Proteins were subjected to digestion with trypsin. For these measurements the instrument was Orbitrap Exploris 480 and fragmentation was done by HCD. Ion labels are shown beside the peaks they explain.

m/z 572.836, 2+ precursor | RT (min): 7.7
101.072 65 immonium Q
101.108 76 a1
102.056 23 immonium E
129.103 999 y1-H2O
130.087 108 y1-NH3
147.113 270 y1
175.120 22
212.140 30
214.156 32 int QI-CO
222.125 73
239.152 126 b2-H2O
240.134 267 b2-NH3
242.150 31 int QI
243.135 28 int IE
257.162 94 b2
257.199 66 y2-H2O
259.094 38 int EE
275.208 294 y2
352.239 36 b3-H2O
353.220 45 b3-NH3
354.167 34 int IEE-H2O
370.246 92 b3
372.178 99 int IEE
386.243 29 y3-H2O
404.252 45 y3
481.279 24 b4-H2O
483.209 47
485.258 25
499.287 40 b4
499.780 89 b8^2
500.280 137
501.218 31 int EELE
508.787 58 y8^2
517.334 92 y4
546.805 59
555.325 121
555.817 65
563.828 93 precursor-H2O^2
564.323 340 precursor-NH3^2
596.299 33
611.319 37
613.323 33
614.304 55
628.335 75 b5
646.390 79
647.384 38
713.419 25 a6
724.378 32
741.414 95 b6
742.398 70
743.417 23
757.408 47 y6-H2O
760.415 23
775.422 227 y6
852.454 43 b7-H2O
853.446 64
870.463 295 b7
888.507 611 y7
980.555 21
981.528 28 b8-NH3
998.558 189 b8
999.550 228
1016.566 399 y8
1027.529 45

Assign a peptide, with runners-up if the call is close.
KQIEELEKK
Confidence: almost certain, 99%
Other candidates: none